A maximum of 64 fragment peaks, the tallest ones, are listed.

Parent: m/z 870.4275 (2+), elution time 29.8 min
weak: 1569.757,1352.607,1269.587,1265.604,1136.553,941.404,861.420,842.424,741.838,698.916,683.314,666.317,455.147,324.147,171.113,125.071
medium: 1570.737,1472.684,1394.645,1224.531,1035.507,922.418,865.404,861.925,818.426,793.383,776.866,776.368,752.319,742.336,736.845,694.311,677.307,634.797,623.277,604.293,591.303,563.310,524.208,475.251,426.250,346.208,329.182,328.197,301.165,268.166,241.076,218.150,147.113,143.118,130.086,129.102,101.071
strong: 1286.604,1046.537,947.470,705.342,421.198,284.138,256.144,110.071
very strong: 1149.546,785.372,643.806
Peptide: GLPWHCVELTEEQAK
Chance of being right: 99%
Mass error: +3.2 ppm; Share of listed intensity explained: 91%; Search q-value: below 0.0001; Protein match: Saccharopine dehydrogenase (Amuc_0148, B2ULU8); Position in protein: 388-402; Organism: Akkermansia muciniphila
What each peak is:
Imm-Q: 101.071
Imm-H: 110.071
y1-H2O: 129.102
y1-NH3: 130.086
a2: 143.118
y1: 147.113
b2: 171.113
y2: 218.150
internal HC: 241.076
internal PW-CO: 256.144
b3: 268.166
internal PW: 284.138
internal WH: 324.147
y3-H2O: 328.197
y3-NH3: 329.182
y3: 346.208
internal PWH: 421.198
y4: 475.251
internal PWHC: 524.208
a5: 563.310
b5: 591.303
y5: 604.293
internal PWHCV: 623.277
y11-H2O++: 634.797
y11++: 643.806
a6: 666.317
b6: 694.311
y6: 705.342
y12++: 736.845
internal PWHCVE: 752.319
y13-H2O++: 776.368
y13-NH3++: 776.866
y13++: 785.372
b7: 793.383
y7: 818.426
parent-H2O++: 861.420
parent-H2O++ 13C: 861.925
b8: 922.418
y8: 947.470
b9: 1035.507
y9: 1046.537
b10: 1136.553
y10: 1149.546
b11: 1265.604
y11-NH3: 1269.587
y11: 1286.604
b12: 1394.645
y12: 1472.684

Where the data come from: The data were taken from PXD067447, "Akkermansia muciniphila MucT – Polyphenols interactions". Organism of origin: Akkermansia muciniphila ATCC BAA-835. Sample conditions: strain: MucT (ATCC BAA-835); material: cells; medium: basal medium; treatment: vehicle control; time: 21 h. The digestion used trypsin. Tandem mass spectra were obtained on Orbitrap Exploris 480 by means of HCD fragmentation.